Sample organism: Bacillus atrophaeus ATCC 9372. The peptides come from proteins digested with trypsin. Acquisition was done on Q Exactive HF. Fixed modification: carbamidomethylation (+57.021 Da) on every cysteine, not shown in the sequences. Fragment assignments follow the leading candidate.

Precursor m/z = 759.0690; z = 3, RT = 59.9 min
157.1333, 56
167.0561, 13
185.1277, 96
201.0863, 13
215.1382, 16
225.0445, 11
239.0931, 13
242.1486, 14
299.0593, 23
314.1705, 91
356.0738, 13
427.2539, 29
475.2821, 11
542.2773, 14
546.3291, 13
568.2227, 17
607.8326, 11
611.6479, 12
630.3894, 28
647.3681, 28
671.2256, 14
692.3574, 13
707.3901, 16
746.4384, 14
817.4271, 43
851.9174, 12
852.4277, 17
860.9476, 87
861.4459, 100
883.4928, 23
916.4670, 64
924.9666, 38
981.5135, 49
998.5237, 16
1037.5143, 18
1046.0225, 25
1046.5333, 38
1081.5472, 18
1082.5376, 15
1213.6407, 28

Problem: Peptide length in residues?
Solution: It has 21 residues.

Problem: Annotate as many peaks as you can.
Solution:
ion	m/z
y4	475.2821
y5 +A	546.3291
y6 +T	647.3681
y7 +V	746.4384
y8 +H	883.4928
y9 +D	998.5237
y11 +SK	1213.6407
y13++ +TV	707.3901
y15++ +GY	817.4271
y16++ +S	860.9476
y17++ +Q	924.9666
y18++ +L	981.5135
y19++ +E	1046.0225
y20++ +A	1081.5472
b2 +LA	185.1277
b3 +E	314.1705
b4 +L	427.2539
y16-NH3++	852.4277
y17-NH3++	916.4670
y19-NH3++	1037.5143
a2	157.1333
int AE	201.0863
int LQ	242.1486
y16++ isotope	861.4459
y19++ isotope	1046.5333

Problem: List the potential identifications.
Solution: LAELQSGYTVSKDHVTAQSLK
Assignment confidence: almost certain, 99%

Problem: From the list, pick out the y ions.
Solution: y4, y5, y6, y7, y8, y9, y11, y13, y15, y16, y17, y18, y19 and y20.

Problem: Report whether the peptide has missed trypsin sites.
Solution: Yes, 1; the enzyme did not cut after K12.